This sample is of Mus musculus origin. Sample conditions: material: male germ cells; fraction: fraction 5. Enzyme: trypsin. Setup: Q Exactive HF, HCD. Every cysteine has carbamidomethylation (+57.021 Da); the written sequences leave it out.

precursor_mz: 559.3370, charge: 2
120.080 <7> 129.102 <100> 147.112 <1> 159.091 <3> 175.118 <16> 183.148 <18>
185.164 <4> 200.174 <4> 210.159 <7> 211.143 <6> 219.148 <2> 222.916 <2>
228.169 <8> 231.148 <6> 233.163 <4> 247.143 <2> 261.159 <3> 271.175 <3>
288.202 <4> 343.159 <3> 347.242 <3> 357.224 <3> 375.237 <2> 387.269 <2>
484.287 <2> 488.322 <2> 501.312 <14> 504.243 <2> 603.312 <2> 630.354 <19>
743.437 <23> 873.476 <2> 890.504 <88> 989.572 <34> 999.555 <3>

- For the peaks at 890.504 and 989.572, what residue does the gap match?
  The two peaks differ by 99.068; this matches valine (V), residue mass 99.068.

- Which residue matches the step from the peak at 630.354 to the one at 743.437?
  Measured gap 113.083 versus residue mass 113.084: a match to leucine or isoleucine (L/I).

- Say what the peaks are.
  y1	175.118
y3	375.237
y4	488.322
y8	890.504
y9	989.572
b2	228.169
b6	630.354
b7	743.437
y3-H2O	357.224
y8-NH3	873.476
b2-H2O	210.159
b2-NH3	211.143
a2	200.174

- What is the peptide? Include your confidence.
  {"KVAVTMLTVR": "secure"}

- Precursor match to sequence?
  That is an error of -8.5 ppm, since the calculated m/z is 559.3417.